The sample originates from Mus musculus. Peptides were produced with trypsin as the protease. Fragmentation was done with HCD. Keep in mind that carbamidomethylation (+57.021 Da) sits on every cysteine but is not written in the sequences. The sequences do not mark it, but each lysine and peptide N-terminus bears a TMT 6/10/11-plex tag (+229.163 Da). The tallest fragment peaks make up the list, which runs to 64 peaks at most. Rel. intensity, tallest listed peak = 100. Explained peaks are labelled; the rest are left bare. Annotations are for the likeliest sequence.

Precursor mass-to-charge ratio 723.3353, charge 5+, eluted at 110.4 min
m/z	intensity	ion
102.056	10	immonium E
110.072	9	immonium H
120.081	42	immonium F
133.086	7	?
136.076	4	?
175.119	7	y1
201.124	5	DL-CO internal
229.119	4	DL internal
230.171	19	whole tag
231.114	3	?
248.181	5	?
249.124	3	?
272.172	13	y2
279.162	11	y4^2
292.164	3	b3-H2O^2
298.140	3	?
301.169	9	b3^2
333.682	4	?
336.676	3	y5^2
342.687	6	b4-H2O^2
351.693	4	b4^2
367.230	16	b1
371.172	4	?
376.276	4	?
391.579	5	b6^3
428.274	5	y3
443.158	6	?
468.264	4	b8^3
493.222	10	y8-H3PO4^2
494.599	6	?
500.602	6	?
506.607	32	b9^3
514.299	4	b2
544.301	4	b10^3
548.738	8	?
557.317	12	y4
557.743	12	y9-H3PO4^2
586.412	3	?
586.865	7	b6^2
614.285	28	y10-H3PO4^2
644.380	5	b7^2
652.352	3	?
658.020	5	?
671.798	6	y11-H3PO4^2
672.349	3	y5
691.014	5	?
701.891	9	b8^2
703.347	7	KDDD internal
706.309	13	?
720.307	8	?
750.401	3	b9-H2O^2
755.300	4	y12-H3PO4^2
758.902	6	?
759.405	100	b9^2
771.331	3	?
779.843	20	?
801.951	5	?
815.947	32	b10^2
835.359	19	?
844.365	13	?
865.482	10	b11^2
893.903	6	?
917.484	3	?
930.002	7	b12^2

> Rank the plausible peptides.
- HFSTLKDDDLVEFS[+79.9663]DLES[+79.9663]EDDERPR (prob. 0.99)

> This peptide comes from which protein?
Chromodomain-helicase-DNA-binding protein 8 (Chd8, Q09XV5), residues 1409 to 1433.

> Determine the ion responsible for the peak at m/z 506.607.
The peak at m/z 506.607 comes from b9^3, that is, the first 9 residues (HFSTLKDDD), charge 3+.